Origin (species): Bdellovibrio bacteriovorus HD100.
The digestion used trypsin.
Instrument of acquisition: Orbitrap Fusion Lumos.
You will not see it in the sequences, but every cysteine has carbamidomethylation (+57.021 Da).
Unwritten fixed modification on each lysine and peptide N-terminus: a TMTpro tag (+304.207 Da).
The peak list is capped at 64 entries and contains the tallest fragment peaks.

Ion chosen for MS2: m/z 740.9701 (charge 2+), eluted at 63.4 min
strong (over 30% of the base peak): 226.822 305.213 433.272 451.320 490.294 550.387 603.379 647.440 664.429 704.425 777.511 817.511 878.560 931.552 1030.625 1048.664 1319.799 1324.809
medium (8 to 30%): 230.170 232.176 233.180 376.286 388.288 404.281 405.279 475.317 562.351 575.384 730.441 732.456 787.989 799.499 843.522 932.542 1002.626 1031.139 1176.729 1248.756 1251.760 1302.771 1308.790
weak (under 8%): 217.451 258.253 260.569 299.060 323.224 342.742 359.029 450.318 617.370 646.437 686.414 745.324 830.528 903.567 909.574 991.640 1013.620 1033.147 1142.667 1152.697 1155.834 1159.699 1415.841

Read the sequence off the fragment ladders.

A neutral mass of 1479.926 Da follows from the precursor at m/z 740.9701 with charge 2+.

Here is the y series, read from the C-terminus and starting from water plus a proton (19.018):
y1 451.320: +432.302 = K(+304.21)
y2 550.387: +99.067 = V
y3 664.429: +114.042 = N
y4 777.511: +113.082 = L/I
y5 878.560: +101.049 = T
y6 991.640: +113.080 = L/I
y7 1048.664: +57.024 = G
MH+ - last y ion: 432.27 = Q with the terminal +304.21

b ions: N-terminus first, starting mass one proton (1.007):
b1 433.272: +432.265 = Q with the terminal +304.21
b2 490.294: +57.022 = G
b3 603.379: +113.085 = L/I
b4 704.425: +101.046 = T
b5 817.511: +113.086 = L/I
b6 931.552: +114.041 = N
b7 1030.625: +99.073 = V
What remains between the final b ion and the whole peptide (MH+, less water)? 432.30 = K(+304.21)

The peptide in the match is QGLTLNVK, at 1479.927 Da by calculation. The masses do not tell L from I, so that choice is not read from the ladders.

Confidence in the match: 99%
Fragment matches:
305.213 cleaved tag
405.279 a1
433.272 b1
451.320 y1
490.294 b2
550.387 y2
575.384 a3
603.379 b3
664.429 y3
686.414 b4-H2O
704.425 b4
732.456 precursor-NH3++
777.511 y4
799.499 b5-H2O
817.511 b5
878.560 y5
931.552 b6
991.640 y6
1002.626 a7
1030.625 b7
1048.664 y7
Further peaks fit a co-eluting peptide: VASPAIVEAKPVK (3+), giving b2 475.317, b3 562.351, y3 647.440, b5 730.441, b6 843.522, b9 1142.667